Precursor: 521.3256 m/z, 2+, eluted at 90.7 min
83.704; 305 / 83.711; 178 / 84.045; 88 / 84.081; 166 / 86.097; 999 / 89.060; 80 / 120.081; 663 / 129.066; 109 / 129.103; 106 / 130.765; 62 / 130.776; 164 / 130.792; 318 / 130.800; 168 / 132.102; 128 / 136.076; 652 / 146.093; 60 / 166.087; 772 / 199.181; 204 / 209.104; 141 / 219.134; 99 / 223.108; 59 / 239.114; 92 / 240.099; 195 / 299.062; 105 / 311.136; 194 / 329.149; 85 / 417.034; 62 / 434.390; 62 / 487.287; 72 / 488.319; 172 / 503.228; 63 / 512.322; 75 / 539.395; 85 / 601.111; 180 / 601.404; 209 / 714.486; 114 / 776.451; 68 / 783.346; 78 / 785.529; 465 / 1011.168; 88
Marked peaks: 132.102 is y1, 219.134 is y2, 488.319 is y4, 601.404 is y5, 714.486 is y6, 785.529 is y7, 239.114 is b2-H2O, 240.099 is b2-NH3, 311.136 is b3-NH3, 512.322 is prec-H2O++, 84.045 is imm Q-NH3, 86.097 is imm L/I
Peptide: QQALLRISL
Probability: 0.99
PTMs: none
Calculated mass: 1040.6342 Da
Precursor mass error: +2.3 ppm
Intensity explained: 35%
Backbone bonds with an ion: 6 of 8
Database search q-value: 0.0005
Protein: SERTA domain-containing protein 3 (SERTAD3, Q9UJW9)
Residues: 30-38
Order not shown by the fragments: R6-I7

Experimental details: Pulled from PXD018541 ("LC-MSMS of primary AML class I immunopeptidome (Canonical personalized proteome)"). Source organism: Homo sapiens. Conditions of this sample: material: leukemic blasts; clinical group: acute myeloid leukemia; extract: MHC class I peptides. Enzyme: none (no digestion step). The data come from Q Exactive HF.